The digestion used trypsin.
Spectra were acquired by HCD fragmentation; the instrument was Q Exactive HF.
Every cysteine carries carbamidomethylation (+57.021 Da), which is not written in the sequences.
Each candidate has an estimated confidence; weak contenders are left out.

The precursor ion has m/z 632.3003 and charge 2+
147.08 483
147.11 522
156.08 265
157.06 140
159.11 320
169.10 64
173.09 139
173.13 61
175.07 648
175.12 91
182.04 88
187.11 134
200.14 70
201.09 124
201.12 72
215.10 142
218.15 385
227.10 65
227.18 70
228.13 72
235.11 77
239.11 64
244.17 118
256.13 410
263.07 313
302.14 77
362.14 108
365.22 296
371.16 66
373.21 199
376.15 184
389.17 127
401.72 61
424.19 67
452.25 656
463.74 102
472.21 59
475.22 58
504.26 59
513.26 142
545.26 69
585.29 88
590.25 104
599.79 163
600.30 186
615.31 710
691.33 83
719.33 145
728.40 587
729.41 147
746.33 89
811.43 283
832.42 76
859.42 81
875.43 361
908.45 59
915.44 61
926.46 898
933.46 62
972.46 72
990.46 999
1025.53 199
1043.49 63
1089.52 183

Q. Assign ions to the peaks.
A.
- a2, 147.08
- y1, 147.11
- b2-18, 157.06
- internal-SV-28, 159.11
- internal-SV-18, 169.10
- b2, 175.07
- internal-SV, 187.11
- y2-18, 200.14
- y2-17, 201.12
- internal-VD, 215.10
- y2, 218.15
- internal-SF, 235.11
- b3-18, 256.13
- internal-DM(ox), 263.07
- internal-SVD, 302.14
- internal-VDM(ox), 362.14
- y3, 365.22
- b4-18, 371.16
- internal-DM(ox)L, 376.15
- b4, 389.17
- internal-M(ox)LY, 424.19
- y4, 452.25
- b5-64, 472.21
- internal-VDM(ox)L, 475.22
- b6-64, 585.29
- precursor-64(2+), 600.30
- y5, 615.31
- y6, 728.40
- y7-64, 811.43
- y7, 875.43
- y8-64, 926.46
- y8-18, 972.46
- y8, 990.46
- y9-64, 1025.53
- y9, 1089.52

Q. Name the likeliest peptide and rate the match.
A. SSVDM(ox)LYSFAK
Estimated probability: 99%

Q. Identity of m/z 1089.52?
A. m/z 1089.52 represents y9, namely the last 9 residues (VDMLYSFAK), charge 1+.

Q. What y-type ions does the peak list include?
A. y1, y2, y3, y4, y5, y6, y7, y8 and y9.

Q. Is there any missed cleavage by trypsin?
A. Missed sites: 0.